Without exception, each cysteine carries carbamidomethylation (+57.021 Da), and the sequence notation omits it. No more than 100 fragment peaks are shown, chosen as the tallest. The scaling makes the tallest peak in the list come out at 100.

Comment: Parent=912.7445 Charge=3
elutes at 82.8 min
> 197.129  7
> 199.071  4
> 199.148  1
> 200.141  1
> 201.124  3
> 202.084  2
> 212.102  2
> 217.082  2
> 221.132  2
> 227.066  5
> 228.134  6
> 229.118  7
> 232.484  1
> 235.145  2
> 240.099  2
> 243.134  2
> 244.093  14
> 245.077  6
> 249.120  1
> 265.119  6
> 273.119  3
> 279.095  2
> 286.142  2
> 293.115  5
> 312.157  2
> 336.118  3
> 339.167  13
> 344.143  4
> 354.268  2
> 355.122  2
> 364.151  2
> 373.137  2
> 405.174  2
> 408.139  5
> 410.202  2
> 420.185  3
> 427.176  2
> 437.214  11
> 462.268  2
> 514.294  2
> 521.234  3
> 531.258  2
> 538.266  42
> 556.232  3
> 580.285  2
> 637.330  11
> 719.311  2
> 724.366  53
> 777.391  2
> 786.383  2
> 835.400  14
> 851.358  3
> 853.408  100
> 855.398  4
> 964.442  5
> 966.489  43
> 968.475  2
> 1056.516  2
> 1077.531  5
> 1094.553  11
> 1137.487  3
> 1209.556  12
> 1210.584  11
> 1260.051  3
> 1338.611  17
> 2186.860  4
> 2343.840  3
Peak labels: 199.071 = internal ES-H2O, 200.141 = internal LN-CO, 201.124 = internal SL, 217.082 = internal ES, 227.066 = internal ED-H2O, 228.134 = internal LN, 229.118 = internal VE, 243.134 = internal IE, 244.093 = internal DQ, 245.077 = internal ED, 265.119 = a2, 273.119 = y2-NH3, 286.142 = internal LGD, 293.115 = b2, 336.118 = internal GDY, 364.151 = internal TFD, 373.137 = internal EDQ, 408.139 = b3, 420.185 = y3-NH3, 437.214 = y3, 521.234 = y4-NH3, 538.266 = y4, 637.330 = y5, 724.366 = y6, 835.400 = y7-H2O, 851.358 = b7, 853.408 = y7, 964.442 = b8, 966.489 = y8, 1077.531 = y9-NH3, 1094.553 = y9, 1209.556 = y10, 1338.611 = y11
Peptide candidates:
- YEDESLNLGDYVEDQIESVTFDR 99%
PTMs: none
Molecular formula: C118H174N28O47
Calculated mass: 2735.2086 Da
Error: +1.1 ppm
Explained intensity: 80%
Bonds covered: 13 of 22
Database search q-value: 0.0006

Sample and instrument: The sample: organism: Bacillus sp. Proteins were subjected to digestion with trypsin.